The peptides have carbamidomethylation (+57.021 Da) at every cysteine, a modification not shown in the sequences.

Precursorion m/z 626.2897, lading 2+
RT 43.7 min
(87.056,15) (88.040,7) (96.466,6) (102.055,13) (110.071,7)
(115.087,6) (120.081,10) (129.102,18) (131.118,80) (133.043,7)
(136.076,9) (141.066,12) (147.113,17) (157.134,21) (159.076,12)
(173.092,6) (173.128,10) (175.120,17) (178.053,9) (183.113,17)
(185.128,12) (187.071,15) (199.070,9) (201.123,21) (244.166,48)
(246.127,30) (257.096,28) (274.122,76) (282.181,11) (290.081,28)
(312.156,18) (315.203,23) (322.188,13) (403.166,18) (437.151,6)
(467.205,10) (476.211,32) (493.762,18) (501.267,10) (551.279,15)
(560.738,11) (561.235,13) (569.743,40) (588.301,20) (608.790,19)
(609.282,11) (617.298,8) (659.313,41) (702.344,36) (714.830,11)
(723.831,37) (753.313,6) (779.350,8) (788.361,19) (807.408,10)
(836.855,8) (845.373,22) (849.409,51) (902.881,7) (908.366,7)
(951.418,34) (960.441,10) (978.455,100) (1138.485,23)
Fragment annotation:
ion	m/z
y1	147.113
y2	244.166
y3	315.203
y5	501.267
y6	588.301
y7	702.344
y8	849.409
y9	978.455
y10	1138.485
y10 2+	569.743
b2	274.122
b3	403.166
y1-H2O	129.102
y9-H2O	960.441
y10-H2O 2+	560.738
y10-NH3 2+	561.235
a2	246.127
int. GE-CO	159.076
int. GE	187.071
int. CE	290.081
int. CEF	437.151
imm. N	87.056
imm. E	102.055
imm. F	120.081
imm. C(cam)	133.043
Sequence: LCEFNSGEAPK - 99%
Modified residues: only the fixed ones; Chemical formula: C53H82N14O19S; Explained intensity: 50%; Source protein: Signal recognition particle subunit SRP68 (WBGene00108580, A0A2A6CSX7); Position in protein: 382-392; Order not shown by the fragments: G7-E8

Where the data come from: Organisms in this study: Caenorhabditis briggsae and Pristionchus pacificus. Experimental condition: material: whole animals (gravid adults); genotype: wild type; treatment: IgG control (rabbit IgG); time: adult; extract: immunoprecipitation. The protease used was trypsin. Setup: Q Exactive Plus, HCD.